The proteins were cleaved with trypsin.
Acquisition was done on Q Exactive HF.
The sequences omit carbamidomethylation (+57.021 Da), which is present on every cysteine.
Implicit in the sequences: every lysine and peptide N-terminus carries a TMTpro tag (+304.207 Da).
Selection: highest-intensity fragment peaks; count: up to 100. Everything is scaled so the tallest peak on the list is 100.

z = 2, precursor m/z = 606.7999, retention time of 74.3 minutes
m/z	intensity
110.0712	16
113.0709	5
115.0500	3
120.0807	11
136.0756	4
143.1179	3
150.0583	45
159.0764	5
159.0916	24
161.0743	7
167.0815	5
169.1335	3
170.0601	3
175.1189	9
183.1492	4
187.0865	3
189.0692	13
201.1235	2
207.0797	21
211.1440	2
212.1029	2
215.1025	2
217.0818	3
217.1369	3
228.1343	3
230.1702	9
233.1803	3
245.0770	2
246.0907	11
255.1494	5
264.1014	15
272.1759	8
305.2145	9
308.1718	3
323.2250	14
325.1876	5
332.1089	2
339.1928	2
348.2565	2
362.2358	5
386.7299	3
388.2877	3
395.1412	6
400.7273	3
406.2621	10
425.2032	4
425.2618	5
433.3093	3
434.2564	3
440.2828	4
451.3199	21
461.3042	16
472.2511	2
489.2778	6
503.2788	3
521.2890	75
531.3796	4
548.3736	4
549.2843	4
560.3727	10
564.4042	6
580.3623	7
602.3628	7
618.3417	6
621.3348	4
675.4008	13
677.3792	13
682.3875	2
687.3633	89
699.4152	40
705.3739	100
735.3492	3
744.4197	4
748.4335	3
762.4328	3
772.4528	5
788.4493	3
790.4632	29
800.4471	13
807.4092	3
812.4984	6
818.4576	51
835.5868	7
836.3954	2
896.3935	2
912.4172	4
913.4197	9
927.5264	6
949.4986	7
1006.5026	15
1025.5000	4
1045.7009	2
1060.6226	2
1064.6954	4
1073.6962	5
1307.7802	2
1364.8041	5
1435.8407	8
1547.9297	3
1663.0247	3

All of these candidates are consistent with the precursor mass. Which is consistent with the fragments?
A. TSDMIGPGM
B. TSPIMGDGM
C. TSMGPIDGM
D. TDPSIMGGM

D

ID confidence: firm, 99%
Matched peaks: internal-GG at 115.0500; y1 at 150.0583; y2-H2O at 189.0692; internal-SI at 201.1235; y2 at 207.0797; y3-H2O at 246.0907; y3 at 264.1014; cleaved tag at 305.2145; y4 at 395.1412; b1 at 406.2621; b2-H2O at 503.2788; b2 at 521.2890; b3 at 618.3417; a4 at 677.3792; b4-H2O at 687.3633; b4 at 705.3739; a5 at 790.4632; b5-H2O at 800.4471; b5 at 818.4576; b6 at 949.4986